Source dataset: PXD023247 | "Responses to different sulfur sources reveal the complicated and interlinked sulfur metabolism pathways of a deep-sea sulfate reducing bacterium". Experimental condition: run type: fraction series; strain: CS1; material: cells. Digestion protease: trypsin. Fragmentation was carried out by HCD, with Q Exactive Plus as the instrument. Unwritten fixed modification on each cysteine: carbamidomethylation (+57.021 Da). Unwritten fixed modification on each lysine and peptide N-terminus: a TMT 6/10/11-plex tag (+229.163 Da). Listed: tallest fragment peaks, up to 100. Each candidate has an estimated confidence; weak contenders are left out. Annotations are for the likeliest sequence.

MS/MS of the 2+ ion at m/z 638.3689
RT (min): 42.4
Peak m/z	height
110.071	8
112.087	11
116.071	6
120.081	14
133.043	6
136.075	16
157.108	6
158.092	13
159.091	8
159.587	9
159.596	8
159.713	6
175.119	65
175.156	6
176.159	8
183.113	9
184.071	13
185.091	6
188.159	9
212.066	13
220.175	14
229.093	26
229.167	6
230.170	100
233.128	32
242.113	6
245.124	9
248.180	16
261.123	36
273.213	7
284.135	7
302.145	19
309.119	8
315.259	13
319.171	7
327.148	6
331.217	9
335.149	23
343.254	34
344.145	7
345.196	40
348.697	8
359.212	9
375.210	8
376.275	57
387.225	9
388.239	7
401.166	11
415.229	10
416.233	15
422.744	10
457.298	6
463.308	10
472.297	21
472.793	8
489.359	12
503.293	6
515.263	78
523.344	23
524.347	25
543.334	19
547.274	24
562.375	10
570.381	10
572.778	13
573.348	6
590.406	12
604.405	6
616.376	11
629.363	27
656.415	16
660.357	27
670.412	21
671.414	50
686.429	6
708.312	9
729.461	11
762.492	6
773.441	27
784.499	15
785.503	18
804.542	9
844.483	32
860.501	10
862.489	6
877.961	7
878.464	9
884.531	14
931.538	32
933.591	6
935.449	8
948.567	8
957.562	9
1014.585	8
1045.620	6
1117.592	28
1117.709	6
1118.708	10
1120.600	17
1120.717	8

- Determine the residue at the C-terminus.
  Arginine, i.e. R.

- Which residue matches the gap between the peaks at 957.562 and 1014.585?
  Here the gap is 57.023, a match for glycine (G) with its residue mass of 57.021.

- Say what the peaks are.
  112.09 = imm(R-NH3), 157.11 = y1-H2O+, 158.09 = y1-NH3+, 175.12 = y1+, 230.17 = cleaved tag, 245.12 = y2-NH3+, 302.15 = y3-NH3+, 319.17 = y3+, 345.20 = b1+, 388.24 = a2+, 415.23 = y4-NH3+, 416.23 = b2+, 503.29 = y5+, 547.27 = b3+, 616.38 = y6+, 629.36 = prec-H2O++, 660.36 = b4+, 729.46 = y7+, 773.44 = b5+, 844.48 = b6+, 860.50 = y8+, 931.54 = y9+, 957.56 = b7+, 1014.59 = b8+

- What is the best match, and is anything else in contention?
  DAMILALGSR (confidence 99%)

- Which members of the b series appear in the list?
  b1, b2, b3, b4, b5, b6, b7 and b8.

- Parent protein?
  1-deoxy-D-xylulose-5-phosphate synthase (dxs, A0ABX6NLU3), residues 508 to 517 (not unique: other genes encoding it, 1).

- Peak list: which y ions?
  y1, y3, y5, y6, y7, y8 and y9.